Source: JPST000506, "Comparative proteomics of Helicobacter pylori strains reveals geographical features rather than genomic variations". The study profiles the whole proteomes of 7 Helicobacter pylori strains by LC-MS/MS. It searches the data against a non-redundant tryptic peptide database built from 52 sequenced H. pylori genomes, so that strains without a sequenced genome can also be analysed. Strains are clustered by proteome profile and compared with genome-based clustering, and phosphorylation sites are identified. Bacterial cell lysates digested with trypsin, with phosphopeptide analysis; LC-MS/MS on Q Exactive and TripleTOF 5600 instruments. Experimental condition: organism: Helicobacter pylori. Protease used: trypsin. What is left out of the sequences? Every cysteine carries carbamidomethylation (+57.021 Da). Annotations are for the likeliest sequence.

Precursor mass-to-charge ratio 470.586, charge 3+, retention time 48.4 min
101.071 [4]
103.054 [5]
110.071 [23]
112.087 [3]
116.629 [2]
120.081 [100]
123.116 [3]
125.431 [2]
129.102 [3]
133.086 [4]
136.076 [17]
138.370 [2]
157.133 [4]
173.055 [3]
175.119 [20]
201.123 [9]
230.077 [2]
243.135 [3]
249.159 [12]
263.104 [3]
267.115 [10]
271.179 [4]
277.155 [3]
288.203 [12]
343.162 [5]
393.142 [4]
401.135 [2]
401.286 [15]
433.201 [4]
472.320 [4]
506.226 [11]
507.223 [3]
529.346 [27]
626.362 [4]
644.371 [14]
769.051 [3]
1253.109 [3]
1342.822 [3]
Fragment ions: 175.12 -> y1, 288.20 -> y2, 401.29 -> y3, 472.32 -> y4, 529.35 -> y5, 644.37 -> y6, 277.16 -> b2, 506.23 -> b4, 271.18 -> y2-NH3, 626.36 -> y6-H2O, 249.16 -> a2, 173.06 -> internal DG, 230.08 -> internal ND, 263.10 -> internal FD, 343.16 -> internal NDL, 393.14 -> internal YND, 433.20 -> internal LFDG, 112.09 -> Imm-R-NH3, 120.08 -> Imm-F, 136.08 -> Imm-Y, 507.22 -> b4 13C
Sequence: LYNDLFDGAIIR
Assignment confidence: 50%
Other possibilities: LYNDLFDGALIR (confidence 50%)
The sequence fits with Ile and with Leu.
Precursor neutral mass: 1408.736 Da